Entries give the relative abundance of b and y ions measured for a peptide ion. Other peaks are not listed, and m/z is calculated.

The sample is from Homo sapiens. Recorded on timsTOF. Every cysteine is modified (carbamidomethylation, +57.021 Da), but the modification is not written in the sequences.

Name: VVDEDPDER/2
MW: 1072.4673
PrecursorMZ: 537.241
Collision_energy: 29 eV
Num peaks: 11
304.162 257 y2
314.171 107 b3
443.214 121 b4
516.241 364 y4
558.241 86 b5
631.268 91 y5
655.293 40 b6
760.311 151 y6
770.320 32 b7
875.338 999 y7
974.406 172 y8

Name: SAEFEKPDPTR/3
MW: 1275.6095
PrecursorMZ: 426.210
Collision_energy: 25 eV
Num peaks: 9
293.153 999 y5²⁺
373.219 304 y3
488.246 51 y4
495.256 633 y8²⁺
559.777 551 y9²⁺
585.299 731 y5
595.296 443 y10²⁺
713.394 330 y6
842.437 283 y7

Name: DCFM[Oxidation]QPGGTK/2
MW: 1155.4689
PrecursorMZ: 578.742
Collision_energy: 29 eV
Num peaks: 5
459.256 999 y5
570.169 604 b4
587.315 960 y6
734.350 457 y7
881.419 782 y8

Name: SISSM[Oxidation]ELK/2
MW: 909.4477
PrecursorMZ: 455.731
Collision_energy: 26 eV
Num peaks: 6
260.197 279 y2
389.239 181 y3
536.275 140 y4
623.307 431 y5
710.339 999 y6
823.423 203 y7

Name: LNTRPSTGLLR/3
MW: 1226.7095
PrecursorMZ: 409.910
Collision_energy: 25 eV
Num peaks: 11
288.203 105 y2
450.275 168 y8²⁺
458.309 106 y4
500.799 363 y9²⁺
557.820 999 y10²⁺
559.356 87 y5
646.388 98 y6
669.368 58 b6
743.441 91 y7
827.437 89 b8
940.521 100 b9

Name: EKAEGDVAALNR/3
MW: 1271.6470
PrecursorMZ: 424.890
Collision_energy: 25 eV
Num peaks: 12
289.162 518 y2
322.198 714 y6²⁺
329.182 523 b3
402.246 975 y3
473.283 951 y4
544.320 999 y5
630.273 892 b6
643.389 494 y6
729.341 613 b7
758.416 380 y7
800.378 166 b8
871.416 333 b9

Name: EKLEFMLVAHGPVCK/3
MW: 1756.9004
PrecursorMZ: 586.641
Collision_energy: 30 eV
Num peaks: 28
307.143 473 y2
349.176 470 y6²⁺
371.229 619 b3
384.695 490 y7²⁺
434.229 351 y8²⁺
490.771 351 y9²⁺
500.271 367 b4
503.265 728 y4
556.291 397 y10²⁺
560.286 744 y5
599.818 321 b10²⁺
628.329 202 b11²⁺
629.825 443 y11²⁺
676.855 232 b12²⁺
694.347 569 y12²⁺
697.345 562 y6
750.889 764 y13²⁺
768.382 999 y7
778.380 251 b6
806.405 529 b14²⁺
867.451 318 y8
891.464 192 b7
980.535 93 y9
990.533 241 b8
1061.570 245 b9
1111.575 93 y10
1258.644 139 y11
1387.686 195 y12

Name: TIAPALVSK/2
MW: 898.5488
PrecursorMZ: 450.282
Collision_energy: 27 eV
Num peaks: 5
446.297 155 y4
517.334 371 y5
614.387 693 y6
685.424 999 y7
798.508 213 y8

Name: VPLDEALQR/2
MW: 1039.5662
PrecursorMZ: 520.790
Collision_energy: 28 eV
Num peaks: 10
303.178 416 y2
425.239 278 b4
487.299 386 y4
554.282 406 b5
616.341 600 y5
625.319 174 b6
731.368 473 y6
844.452 999 y7
866.462 181 b8
941.505 724 y8

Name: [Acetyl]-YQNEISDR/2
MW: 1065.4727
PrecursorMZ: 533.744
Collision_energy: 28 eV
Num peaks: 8
377.178 365 y3
448.183 286 b3
490.262 435 y4
577.225 369 b4
619.305 999 y5
690.309 323 b5
733.348 253 y6
861.406 149 y7

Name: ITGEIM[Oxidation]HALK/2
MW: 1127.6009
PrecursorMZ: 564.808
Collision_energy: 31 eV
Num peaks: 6
468.293 649 y4
615.328 340 y5
728.412 700 y6
914.476 844 y8
982.503 999 b9
1015.524 628 y9

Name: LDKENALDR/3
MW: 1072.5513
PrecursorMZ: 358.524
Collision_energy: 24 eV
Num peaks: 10
290.146 670 y2
403.230 512 y3
423.227 609 y7²⁺
474.267 731 y4
480.741 700 y8²⁺
486.256 554 b4
588.310 329 y5
600.299 469 b5
717.353 999 y6
845.448 749 y7